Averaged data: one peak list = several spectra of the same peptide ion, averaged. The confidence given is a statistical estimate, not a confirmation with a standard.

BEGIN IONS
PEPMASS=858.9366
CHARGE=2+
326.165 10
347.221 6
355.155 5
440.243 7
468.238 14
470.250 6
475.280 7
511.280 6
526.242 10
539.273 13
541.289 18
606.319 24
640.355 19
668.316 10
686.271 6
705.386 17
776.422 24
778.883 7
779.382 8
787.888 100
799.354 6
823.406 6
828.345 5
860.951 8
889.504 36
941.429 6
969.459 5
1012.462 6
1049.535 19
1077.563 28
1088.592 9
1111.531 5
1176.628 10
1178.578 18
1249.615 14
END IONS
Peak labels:
347.221	y3
475.280	y4
606.319	y5
705.386	y6
776.422	y7
889.504	y8
1049.535	y9
1178.578	y10
1249.615	y11
787.888	y14++
823.406	y15++
355.155	b4
468.238	b5
539.273	b6
668.316	b7
828.345	b8
941.429	b9
1012.462	b10
1111.531	b11
778.883	y14-H2O++
779.382	y14-NH3++
440.243	a5
511.280	a6
326.165	internal-PDL
526.242	internal-PDLAE
686.271	internal-PDLAEC[Carbamidomethyl]
Suggested sequence: AAPDLAEC[Carbamidomethyl]LAVMQSLK 0.99
Mods: carbamidomethylation on C8
Formula: C73H125N19O24S2
Intensity explained: 78%
Stretches of unproven order: P3-D4, S14-K16

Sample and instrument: The sample was taken from Zea mays. Fragmentation | CID.